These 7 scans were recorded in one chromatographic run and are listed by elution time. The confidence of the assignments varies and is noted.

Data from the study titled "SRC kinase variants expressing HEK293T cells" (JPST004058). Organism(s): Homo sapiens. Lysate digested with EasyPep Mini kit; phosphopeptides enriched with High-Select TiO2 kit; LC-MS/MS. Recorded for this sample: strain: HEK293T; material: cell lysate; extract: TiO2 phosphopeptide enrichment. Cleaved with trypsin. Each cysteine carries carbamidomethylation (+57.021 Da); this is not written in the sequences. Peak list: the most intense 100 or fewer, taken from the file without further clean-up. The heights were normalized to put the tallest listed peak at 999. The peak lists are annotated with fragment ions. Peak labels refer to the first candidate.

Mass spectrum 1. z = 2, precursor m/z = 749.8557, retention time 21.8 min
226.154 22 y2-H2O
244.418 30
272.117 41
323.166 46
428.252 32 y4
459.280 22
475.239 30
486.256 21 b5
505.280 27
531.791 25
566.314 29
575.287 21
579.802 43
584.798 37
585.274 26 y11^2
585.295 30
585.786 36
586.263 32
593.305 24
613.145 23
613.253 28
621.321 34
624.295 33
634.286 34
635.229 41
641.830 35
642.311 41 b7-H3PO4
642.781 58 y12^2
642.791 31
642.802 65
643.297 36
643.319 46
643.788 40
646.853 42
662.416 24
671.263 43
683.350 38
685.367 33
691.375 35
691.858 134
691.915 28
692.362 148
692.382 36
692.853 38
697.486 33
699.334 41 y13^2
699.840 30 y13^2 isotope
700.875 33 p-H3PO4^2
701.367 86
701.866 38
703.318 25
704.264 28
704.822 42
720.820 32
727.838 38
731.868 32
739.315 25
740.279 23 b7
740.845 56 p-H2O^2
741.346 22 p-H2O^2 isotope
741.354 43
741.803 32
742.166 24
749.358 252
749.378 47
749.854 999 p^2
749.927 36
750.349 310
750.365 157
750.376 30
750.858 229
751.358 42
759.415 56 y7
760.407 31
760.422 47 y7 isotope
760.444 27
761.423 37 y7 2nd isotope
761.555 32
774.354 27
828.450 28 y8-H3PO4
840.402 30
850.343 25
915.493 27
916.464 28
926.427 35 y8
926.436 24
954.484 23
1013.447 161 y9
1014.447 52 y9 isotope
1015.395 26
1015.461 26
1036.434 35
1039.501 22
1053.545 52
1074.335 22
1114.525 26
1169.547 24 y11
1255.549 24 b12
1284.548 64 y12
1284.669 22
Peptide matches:
1. TLN(deam)GVSS(ph)PPHPSPK	65%
2. other	35%
Neutral mass: 1497.697 Da

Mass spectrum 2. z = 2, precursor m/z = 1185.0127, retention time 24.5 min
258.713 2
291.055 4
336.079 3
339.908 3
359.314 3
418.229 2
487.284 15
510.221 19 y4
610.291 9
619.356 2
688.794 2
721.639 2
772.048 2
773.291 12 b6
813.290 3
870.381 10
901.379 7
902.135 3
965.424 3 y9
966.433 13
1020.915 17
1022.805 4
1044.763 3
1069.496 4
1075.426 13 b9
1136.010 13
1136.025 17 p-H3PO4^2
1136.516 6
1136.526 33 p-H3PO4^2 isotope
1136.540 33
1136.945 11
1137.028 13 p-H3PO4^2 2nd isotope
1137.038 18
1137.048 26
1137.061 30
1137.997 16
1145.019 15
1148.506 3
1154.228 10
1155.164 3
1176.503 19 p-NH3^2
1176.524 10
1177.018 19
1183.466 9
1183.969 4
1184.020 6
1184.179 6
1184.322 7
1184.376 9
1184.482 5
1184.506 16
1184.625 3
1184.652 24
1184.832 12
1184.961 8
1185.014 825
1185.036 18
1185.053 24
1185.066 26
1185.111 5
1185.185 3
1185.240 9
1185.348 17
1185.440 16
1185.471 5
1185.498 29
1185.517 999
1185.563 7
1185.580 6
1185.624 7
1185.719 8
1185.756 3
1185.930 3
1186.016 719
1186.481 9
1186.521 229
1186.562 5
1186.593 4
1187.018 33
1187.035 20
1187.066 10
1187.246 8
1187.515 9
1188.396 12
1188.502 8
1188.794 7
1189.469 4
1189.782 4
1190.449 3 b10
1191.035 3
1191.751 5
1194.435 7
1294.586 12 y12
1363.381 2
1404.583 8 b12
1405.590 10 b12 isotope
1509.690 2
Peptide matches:
1. DNEEREQSSDLTPSGDVS(ph)PVK	20%
2. DNEEREQSSDLTPS(ph)GDVSPVK	10%
3. other	70%
The fragments leave the site open.
Neutral mass: 2368.011 Da

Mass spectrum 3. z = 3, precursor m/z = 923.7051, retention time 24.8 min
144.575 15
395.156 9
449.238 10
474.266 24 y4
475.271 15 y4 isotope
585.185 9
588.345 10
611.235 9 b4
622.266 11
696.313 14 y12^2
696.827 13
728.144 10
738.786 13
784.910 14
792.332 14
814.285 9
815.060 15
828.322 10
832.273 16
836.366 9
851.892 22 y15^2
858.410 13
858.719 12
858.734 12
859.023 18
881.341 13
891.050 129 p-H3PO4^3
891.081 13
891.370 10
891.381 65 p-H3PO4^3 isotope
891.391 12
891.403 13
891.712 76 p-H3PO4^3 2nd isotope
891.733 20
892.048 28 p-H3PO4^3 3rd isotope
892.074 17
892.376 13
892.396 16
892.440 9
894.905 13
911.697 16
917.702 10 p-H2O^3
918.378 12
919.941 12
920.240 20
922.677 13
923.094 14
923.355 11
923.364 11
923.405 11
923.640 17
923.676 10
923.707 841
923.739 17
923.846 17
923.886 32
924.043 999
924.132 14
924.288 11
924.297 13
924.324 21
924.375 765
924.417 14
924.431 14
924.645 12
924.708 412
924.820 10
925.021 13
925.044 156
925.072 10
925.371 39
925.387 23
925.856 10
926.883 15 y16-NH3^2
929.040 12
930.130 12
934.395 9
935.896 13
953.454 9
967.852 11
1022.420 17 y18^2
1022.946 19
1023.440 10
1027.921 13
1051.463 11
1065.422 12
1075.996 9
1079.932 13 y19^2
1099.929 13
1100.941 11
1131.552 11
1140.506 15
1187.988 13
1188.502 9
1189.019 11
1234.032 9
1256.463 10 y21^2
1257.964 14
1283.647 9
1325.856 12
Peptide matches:
1. TRS(ph)WDSSS(ph)PVDRPEPEAAS(ph)PTTR	15%
2. T(ph)RSWDSSS(ph)PVDRPEPEAAS(ph)PTTR	10%
3. other	75%
The fragments leave the site open.
Neutral mass: 2768.093 Da

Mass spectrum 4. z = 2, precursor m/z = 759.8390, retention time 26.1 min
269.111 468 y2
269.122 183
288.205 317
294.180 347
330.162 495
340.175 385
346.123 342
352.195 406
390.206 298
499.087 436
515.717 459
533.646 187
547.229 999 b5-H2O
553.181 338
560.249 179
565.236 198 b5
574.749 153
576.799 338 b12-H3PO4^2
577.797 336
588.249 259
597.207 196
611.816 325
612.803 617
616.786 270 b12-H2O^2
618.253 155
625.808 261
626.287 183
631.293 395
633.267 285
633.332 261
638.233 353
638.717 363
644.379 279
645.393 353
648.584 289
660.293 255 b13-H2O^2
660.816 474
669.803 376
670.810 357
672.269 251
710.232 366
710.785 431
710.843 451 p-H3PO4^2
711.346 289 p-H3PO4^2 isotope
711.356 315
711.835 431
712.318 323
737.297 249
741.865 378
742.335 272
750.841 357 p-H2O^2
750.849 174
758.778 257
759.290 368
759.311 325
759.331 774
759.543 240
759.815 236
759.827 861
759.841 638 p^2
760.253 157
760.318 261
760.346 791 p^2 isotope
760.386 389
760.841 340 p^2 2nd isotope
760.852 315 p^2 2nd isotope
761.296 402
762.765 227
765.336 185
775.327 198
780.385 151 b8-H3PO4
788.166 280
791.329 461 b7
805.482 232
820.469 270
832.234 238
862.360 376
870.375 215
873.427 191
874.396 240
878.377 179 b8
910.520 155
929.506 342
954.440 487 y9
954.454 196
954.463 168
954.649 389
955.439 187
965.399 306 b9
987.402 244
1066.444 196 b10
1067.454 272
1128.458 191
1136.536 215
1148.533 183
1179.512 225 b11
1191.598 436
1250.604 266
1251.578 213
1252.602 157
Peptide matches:
1. AKS(ph)PTPESSTIASY	90%
2. AKSPT(ph)PESSTIASY	10%
The fragments leave the site open.
PTMs: phosphorylation on S3
Protein: Pleckstrin homology domain-containing family A member 5 (PLEKHA5, Q9HAU0)
Neutral mass: 1517.663 Da

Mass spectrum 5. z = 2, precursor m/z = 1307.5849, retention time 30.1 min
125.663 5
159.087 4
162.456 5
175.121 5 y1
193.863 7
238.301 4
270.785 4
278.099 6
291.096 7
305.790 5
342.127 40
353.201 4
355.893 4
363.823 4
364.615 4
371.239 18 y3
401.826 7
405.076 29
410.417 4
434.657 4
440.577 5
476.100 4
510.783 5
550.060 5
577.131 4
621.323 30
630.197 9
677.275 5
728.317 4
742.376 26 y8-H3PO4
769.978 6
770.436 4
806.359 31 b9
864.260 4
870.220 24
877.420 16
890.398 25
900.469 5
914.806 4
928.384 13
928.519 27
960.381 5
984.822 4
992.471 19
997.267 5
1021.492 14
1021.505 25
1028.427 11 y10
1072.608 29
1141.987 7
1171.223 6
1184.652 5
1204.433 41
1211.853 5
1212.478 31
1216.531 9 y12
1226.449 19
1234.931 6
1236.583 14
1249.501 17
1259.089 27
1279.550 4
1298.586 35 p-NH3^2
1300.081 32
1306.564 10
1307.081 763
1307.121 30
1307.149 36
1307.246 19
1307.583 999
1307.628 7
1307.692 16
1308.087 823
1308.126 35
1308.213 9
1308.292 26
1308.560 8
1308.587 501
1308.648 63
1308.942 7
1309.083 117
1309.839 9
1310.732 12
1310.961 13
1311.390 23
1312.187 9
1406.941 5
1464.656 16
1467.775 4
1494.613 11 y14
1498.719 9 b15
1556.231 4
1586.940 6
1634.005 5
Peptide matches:
1. VTGTEGSSSTLVDYTSTSSTGGS(ph)PVR at M+1	35%
2. VTGTEGSSSTLVDYTSTSS(ph)TGGSPVR at M+1	10%
3. VTGTEGSSSTLVDYTSTS(ph)STGGSPVR at M+1	5%
4. other	50%
The fragments leave the site open.
Neutral mass: 2613.155 Da (M+1 peak)

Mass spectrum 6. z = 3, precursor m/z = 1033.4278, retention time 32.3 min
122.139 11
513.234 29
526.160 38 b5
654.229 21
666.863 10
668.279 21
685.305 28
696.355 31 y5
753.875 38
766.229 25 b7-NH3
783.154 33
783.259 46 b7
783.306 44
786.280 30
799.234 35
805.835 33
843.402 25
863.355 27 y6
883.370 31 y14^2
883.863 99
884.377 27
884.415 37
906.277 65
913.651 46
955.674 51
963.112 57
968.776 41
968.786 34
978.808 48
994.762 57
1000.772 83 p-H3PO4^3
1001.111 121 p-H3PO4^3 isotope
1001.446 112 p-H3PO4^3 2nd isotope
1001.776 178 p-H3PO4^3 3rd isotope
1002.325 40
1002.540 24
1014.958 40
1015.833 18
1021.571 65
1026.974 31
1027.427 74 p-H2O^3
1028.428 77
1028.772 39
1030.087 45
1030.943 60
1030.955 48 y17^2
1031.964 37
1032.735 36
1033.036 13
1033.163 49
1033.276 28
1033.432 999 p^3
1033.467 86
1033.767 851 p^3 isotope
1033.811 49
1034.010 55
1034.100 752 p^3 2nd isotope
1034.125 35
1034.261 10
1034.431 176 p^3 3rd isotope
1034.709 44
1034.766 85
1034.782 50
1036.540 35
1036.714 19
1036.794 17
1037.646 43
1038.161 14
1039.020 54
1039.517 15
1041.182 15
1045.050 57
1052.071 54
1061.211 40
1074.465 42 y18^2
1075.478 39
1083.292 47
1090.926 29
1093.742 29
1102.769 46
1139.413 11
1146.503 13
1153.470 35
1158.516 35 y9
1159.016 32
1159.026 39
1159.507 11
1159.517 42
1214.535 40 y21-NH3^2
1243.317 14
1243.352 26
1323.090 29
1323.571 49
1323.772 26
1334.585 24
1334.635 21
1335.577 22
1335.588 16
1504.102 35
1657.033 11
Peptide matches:
1. T(ph)SADAQEPASPVVSPQQS(ph)PPTS(ph)PHTWR	20%
2. T(ph)SADAQEPASPVVS(ph)PQQSPPTS(ph)PHTWR	15%
3. TS(ph)ADAQEPASPVVSPQQS(ph)PPTS(ph)PHTWR	15%
4. TS(ph)ADAQEPASPVVS(ph)PQQSPPTS(ph)PHTWR	5%
5. other	45%
The fragments leave the site open.
Neutral mass: 3097.262 Da

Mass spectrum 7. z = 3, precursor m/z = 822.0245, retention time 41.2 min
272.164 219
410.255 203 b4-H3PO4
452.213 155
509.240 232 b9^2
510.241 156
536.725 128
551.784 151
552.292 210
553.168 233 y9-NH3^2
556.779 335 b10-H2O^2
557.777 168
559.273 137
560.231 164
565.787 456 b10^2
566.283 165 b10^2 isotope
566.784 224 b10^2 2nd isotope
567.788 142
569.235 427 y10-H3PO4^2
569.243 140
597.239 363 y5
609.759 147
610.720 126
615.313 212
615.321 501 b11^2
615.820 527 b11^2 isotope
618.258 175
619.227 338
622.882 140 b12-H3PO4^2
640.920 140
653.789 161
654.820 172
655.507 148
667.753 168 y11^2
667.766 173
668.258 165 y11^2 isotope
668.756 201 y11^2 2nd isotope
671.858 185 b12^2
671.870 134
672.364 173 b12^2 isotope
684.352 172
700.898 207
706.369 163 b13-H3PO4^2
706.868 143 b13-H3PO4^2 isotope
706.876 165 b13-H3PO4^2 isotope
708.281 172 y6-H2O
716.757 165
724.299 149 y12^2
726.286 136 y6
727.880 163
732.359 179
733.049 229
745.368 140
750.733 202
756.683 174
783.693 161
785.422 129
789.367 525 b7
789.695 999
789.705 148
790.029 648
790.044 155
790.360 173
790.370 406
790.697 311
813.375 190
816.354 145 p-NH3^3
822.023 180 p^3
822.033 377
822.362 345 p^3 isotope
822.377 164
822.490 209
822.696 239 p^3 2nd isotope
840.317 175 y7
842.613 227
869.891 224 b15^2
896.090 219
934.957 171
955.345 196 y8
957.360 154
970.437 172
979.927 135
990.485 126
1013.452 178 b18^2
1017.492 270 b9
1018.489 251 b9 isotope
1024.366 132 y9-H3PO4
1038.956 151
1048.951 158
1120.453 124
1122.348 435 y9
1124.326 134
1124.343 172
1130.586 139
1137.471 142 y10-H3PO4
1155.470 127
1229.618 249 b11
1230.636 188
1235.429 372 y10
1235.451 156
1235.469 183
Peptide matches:
1. GRLT(ph)PSPDIIVLS(ph)DNEASS(ph)PR	25%
2. GRLTPS(ph)PDIIVLS(ph)DNEASS(ph)PR	20%
3. other	55%
The fragments leave the site open.
Neutral mass: 2463.052 Da